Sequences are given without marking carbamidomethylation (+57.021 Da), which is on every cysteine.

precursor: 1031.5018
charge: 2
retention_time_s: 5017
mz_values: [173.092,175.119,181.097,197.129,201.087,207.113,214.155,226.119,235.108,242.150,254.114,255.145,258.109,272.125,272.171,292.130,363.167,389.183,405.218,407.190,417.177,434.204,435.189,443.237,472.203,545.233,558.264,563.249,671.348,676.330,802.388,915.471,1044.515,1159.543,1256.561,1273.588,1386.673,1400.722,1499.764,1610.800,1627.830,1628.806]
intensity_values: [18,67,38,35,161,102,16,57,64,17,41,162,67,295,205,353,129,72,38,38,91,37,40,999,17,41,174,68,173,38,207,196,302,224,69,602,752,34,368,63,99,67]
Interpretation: EAAYQIINDELMLDGNPR [secure]
Mods: none
Calculated mass: 2060.9837 Da
Intensity explained: 92%
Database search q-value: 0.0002
Annotation: 173.09 is a(2), 175.12 is y(1), 201.09 is b(2), 207.11 is int AY-CO, 214.16 is int QI-CO, 235.11 is int AY, 242.15 is int QI, 254.11 is b(3)-H2O, 255.15 is y(2)-NH3, 272.13 is b(3), 272.17 is y(2), 292.13 is int YQ, 363.17 is int AYQ, 417.18 is b(4)-H2O, 434.20 is int AAYQ, 435.19 is b(4), 443.24 is y(4), 472.20 is int INDE, 545.23 is b(5)-H2O, 558.26 is y(5), 563.25 is b(5), 671.35 is y(6), 676.33 is b(6), 802.39 is y(7), 915.47 is y(8), 1044.52 is y(9), 1159.54 is y(10), 1256.56 is y(11)-NH3, 1273.59 is y(11), 1386.67 is y(12), 1499.76 is y(13), 1610.80 is y(14)-NH3

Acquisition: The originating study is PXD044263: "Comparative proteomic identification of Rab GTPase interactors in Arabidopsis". The sample analysed here came from Arabidopsis thaliana. Experimental condition: strain: Col-0; material: roots; treatment: naphthyl acetic acid; dose: 5 µM; time: 3 days after treatment (17 days growth); medium: 0.3x Murashige and Skoog, 1% sucrose, liquid; extract: anti-GFP co-immunoprecipitation of crosslinked microsomes. The digesting enzyme was trypsin. Note that the instrument was Q Exactive.